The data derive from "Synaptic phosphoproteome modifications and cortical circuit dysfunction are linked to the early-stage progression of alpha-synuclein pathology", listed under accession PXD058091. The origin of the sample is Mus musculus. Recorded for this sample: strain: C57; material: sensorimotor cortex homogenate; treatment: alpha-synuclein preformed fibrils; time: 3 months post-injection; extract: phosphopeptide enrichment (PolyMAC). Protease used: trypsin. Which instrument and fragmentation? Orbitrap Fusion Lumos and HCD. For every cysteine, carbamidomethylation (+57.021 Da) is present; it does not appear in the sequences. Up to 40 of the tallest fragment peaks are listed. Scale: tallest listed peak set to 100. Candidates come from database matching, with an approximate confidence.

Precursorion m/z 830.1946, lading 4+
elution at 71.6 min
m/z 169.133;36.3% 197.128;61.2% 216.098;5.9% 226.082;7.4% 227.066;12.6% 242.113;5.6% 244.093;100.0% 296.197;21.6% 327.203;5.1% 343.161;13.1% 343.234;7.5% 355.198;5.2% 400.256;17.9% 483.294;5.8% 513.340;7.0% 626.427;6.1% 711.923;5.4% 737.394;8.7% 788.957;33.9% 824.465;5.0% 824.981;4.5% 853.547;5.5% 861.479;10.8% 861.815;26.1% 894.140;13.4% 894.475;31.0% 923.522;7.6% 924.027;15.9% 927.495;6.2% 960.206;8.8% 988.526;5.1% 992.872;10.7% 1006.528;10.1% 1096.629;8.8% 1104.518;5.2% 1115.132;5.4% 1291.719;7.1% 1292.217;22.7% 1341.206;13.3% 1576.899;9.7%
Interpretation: DQVPVVPGSLKGQS[+79.9663]PTAPGPTKDQGAVLLGPVK [75%]; DQVPVVPGS[+79.9663]LKGQSPTAPGPTKDQGAVLLGPVK [15%]
Protein: Microtubule-associated protein 6 (Map6, Q7TSJ2); Residues: 619-651; Organism: Mus musculus; Precursor neutral mass: 3316.749 Da
Assignments, taking the likeliest candidate: 343.234 [y3]; 400.256 [y4]; 513.340 [y5]; 626.427 [y6]; 853.547 [y9]; 1096.629 [y11]; 711.923 [y14(2+)]; 1576.899 [y16]; 788.957 [y16(2+)]; 824.465 [y17(2+)]; 923.522 [y19(2+)]; 894.140 [y27(3+)]; 244.093 [b2]; 343.161 [b3]; 1291.719 [y27-98(2+)]; 226.082 [b2-18]; 227.066 [b2-17]; 216.098 [a2]; 169.133 [int VP-28]; 197.128 [int VP]; 242.113 [int PGS]; 296.197 [int VPV]; 327.203 [int PTK]; 355.198 [int PGSL]; 483.294 [int PGSLK]; 894.475 [y27(3+) M+1]; 924.027 [y19(2+) M+1]